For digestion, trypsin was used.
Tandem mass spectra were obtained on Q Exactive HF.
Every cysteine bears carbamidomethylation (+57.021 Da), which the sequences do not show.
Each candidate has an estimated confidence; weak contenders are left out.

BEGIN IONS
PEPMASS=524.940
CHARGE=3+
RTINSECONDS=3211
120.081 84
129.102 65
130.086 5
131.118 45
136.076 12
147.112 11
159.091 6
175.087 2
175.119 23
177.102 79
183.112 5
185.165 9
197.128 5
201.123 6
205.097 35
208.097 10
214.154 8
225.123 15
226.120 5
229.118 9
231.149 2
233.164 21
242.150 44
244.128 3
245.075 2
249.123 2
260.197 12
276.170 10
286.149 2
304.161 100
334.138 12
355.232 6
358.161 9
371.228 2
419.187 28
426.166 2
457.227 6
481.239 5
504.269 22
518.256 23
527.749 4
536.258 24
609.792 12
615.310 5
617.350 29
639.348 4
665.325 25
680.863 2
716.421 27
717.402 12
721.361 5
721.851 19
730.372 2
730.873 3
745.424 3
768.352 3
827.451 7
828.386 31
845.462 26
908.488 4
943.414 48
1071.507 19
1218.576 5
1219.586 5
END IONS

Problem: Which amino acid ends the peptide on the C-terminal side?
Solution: R, arginine.

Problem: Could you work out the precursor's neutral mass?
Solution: First m/z − 1.00728, then × 3: 1571.798 Da.

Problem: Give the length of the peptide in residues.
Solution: Length: 12 residues.

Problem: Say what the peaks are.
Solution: 175.119 -> y1 +R | 304.161 -> y2 +E | 419.187 -> y3 +D | 518.256 -> y4 +V | 665.325 -> y5 +F | 828.386 -> y6 +Y | 943.414 -> y7 +D | 1071.507 -> y8 +K | 536.258 -> y8^2 | 1218.576 -> y9 +F | 609.792 -> y9^2 | 242.150 -> b2 +LQ | 355.232 -> b3 +L | 745.424 -> b6 +FKD | 908.488 -> b7 +Y | 286.149 -> y2-H2O | 527.749 -> y8-NH3^2 | 721.361 -> y11-H2O^2 | 721.851 -> y11-NH3^2 | 225.123 -> b2-NH3 | 214.154 -> a2 | 244.128 -> internal KD | 245.075 -> internal DE | 276.170 -> internal FK | 426.166 -> internal DYF | 120.081 -> imm(F) | 136.076 -> imm(Y) | 1219.586 -> y9 13C

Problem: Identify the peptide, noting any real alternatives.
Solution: {"LQLFKDYFVDER": "99%"}

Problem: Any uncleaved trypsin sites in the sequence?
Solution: 1, namely after K5.

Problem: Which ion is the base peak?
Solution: mz=304.161; ion=y2; description=the last 2 residues (ER), charge 1+

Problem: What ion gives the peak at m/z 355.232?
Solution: The annotation at m/z 355.232 is b3, which stands for the first 3 residues (LQL), charge 1+.

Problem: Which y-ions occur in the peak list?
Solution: y1, y2, y3, y4, y5, y6, y7, y8 and y9.